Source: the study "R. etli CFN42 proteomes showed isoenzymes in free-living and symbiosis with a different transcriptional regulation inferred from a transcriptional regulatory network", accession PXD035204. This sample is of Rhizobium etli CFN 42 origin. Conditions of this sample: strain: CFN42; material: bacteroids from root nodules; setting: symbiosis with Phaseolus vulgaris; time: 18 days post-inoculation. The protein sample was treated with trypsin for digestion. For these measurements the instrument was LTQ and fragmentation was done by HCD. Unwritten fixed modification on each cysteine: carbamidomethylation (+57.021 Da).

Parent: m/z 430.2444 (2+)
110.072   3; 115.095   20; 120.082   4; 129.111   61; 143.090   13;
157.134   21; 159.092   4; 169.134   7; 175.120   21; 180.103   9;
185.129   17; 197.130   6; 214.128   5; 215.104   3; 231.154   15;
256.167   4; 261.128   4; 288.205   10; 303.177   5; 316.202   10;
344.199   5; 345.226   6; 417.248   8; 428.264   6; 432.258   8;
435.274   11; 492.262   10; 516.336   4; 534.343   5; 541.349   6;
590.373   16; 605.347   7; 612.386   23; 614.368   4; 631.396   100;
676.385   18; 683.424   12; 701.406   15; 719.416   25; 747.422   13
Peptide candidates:
1) SAWLQVR | 80%
Assigned peaks:
| m/z | ion |
|---|---|
| 175.120 | y1 |
| 701.406 | y5 |
| 159.092 | immonium W |
Apparently also in the isolation window: LAALM[Oxidation]GIR, 2+, precursor 430.76. Ions: b2 185.129, b3 256.167, y2 288.205, y3 345.226, y4 492.262, y5 605.347, y6 676.385, y7 747.422